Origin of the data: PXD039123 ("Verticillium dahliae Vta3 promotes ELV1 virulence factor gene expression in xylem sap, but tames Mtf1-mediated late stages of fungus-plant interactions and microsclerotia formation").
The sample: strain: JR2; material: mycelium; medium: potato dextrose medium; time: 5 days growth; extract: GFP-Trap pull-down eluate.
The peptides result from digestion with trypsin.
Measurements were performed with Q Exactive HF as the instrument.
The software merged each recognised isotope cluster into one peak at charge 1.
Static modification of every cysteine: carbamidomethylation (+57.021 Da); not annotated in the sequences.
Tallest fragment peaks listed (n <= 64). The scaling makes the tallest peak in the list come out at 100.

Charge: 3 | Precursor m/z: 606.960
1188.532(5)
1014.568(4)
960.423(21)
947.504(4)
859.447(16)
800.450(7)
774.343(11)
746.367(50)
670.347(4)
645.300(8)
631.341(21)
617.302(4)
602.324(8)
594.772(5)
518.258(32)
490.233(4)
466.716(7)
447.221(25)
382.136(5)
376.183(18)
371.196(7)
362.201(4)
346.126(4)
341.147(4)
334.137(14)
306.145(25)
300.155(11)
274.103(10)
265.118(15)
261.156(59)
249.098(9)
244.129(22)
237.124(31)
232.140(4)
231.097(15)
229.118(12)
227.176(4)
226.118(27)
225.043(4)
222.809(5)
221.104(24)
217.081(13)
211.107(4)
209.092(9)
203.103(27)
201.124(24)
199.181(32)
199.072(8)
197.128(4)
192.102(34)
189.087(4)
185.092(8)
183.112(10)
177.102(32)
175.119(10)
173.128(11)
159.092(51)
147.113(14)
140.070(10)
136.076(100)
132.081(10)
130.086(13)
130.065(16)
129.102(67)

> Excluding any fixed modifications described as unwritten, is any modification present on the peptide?
None.

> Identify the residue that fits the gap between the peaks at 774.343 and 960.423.
That is a gap of 186.080, so it matches tryptophan (W) (residue mass 186.079).

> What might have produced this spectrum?
YTKDHEWIDLAADNK
Probability correct: 0.99

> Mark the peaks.
| m/z | ion |
|---|---|
| 129.102 | y1-H2O |
| 130.086 | y1-NH3 |
| 136.076 | Y immonium |
| 147.113 | y1 |
| 159.092 | W immonium |
| 201.124 | ID-CO internal |
| 229.118 | ID internal |
| 237.124 | a2 |
| 244.129 | y2-NH3 |
| 261.156 | y2 |
| 265.118 | b2 |
| 300.155 | DLA internal |
| 376.183 | y3 |
| 382.136 | DHE internal |
| 447.221 | y4 |
| 490.233 | b4-H2O |
| 518.258 | y5 |
| 594.772 | b9²⁺ |
| 617.302 | a5 |
| 631.341 | y6 |
| 645.300 | b5 |
| 746.367 | y7 |
| 774.343 | b6 |
| 859.447 | y8 |
| 960.423 | b7 |
| 1188.532 | b9 |